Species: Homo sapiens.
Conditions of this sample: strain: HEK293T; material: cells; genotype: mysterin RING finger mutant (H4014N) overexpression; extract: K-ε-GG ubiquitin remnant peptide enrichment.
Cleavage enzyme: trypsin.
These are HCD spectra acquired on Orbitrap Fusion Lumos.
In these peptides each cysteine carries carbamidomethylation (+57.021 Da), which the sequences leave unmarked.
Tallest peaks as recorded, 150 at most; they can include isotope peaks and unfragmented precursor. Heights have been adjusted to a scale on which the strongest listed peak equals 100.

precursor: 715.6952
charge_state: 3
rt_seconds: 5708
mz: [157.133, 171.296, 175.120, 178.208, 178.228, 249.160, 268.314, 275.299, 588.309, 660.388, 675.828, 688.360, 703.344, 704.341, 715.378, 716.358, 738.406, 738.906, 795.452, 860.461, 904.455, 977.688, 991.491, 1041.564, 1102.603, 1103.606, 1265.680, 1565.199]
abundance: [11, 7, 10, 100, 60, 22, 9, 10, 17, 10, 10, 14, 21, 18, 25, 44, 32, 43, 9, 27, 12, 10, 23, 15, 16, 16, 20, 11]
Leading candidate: IYDYDPLYK(gg)EALQMLR
Confidence in the match: probable
Mods: a diglycine remnant of ubiquitin on K9
Chemical formula: C98H149N23O29S
Precursor error: +1.2 ppm
Intensity explained: 32%
Cleavages seen: 6 of 15
Fragment annotation:
m/z 175.120: y1+
m/z 249.160: a2+
m/z 660.388: y5+
m/z 738.406: y11++
m/z 738.906: y11++ 13C
m/z 860.461: y7+
m/z 1102.603: y8+
m/z 1103.606: y8+ 13C
m/z 1265.680: y9+